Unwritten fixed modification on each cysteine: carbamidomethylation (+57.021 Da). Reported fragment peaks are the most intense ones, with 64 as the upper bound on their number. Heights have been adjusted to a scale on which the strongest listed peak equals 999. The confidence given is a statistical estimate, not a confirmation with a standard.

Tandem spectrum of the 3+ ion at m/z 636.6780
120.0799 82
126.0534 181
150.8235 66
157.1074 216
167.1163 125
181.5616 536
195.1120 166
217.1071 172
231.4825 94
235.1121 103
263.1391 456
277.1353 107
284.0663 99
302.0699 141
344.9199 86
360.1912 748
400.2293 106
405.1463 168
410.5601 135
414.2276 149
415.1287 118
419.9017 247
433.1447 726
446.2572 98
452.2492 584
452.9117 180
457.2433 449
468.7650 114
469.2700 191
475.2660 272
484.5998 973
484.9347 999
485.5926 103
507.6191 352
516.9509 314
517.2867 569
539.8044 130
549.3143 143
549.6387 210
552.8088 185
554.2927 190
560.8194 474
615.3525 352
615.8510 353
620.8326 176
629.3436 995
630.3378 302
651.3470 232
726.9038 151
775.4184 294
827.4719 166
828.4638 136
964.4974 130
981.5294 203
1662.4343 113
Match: RPPKPGGHHRHPPPPPF [probable]
PTMs: none
Molecular formula: C89H130N30O18
Bonds covered: 7 of 16
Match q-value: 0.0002
Identified fragments:
120.0799 → imm(F)
263.1391 → y2
360.1912 → y3
414.2276 → b8(2+)
457.2433 → y4
554.2927 → y5
560.8194 → b10(2+)
620.8326 → b11-NH3(2+)
629.3436 → b11(2+)
651.3470 → y6
827.4719 → b8

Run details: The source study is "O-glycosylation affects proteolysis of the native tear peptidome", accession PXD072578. Material from Homo sapiens was analysed. Sample details: material: tear fluid; extract: endogenous peptides (10 kDa filtrate). The experiment did not involve protease digestion of the sample. Note that the data were acquired on Orbitrap Eclipse with HCD fragmentation.